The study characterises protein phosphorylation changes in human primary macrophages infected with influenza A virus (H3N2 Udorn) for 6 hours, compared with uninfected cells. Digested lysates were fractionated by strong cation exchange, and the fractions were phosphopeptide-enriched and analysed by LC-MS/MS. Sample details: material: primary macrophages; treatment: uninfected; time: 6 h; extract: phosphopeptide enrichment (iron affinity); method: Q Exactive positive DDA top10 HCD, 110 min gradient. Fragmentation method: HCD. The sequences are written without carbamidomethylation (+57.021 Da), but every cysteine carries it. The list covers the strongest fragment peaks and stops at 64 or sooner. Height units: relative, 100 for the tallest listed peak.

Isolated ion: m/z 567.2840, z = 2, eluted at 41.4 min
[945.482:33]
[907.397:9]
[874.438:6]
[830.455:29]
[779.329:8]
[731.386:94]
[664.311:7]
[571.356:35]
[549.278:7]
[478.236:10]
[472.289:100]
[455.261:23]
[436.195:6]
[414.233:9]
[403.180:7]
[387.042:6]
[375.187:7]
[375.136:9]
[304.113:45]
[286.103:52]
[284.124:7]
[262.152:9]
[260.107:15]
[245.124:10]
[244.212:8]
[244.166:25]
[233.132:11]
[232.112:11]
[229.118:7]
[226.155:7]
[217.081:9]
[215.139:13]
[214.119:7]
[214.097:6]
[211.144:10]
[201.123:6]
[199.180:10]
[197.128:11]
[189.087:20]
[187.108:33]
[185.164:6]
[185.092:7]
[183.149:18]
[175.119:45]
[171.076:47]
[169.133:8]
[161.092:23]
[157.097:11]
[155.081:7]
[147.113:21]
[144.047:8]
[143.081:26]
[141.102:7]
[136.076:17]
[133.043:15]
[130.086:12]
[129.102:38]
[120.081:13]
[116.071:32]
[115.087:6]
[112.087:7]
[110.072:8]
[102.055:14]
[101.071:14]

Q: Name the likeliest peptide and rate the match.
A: STDVCVPISR, 99%

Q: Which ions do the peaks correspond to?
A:
472.289 → y4
731.386 → y6
286.103 → b3-H2O
171.076 → b2-H2O
175.119 → y1
304.113 → b3
571.356 → y5
945.482 → y8
830.455 → y7
161.092 → a2
455.261 → y4-NH3
189.087 → b2
183.149 → int(PI-CO)
260.107 → int(VC)
133.043 → Imm-C(cam)
232.112 → int(VC-CO)
197.128 → int(VP)
211.144 → int(PI)
245.124 → y2-NH3
217.081 → int(TD)
262.152 → y2
375.136 → int(DVC)
169.133 → int(VP-CO)
112.087 → Imm-R-NH3
375.187 → a4
403.180 → b4
201.123 → int(IS)

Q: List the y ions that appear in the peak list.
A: y1, y2, y4, y5, y6, y7 and y8.

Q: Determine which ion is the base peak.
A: The signal at m/z 472.289 corresponds to y4, namely the last 4 residues (PISR), charge 1+.

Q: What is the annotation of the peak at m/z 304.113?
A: That's b3 at m/z 304.113, in other words the first 3 residues (STD), charge 1+.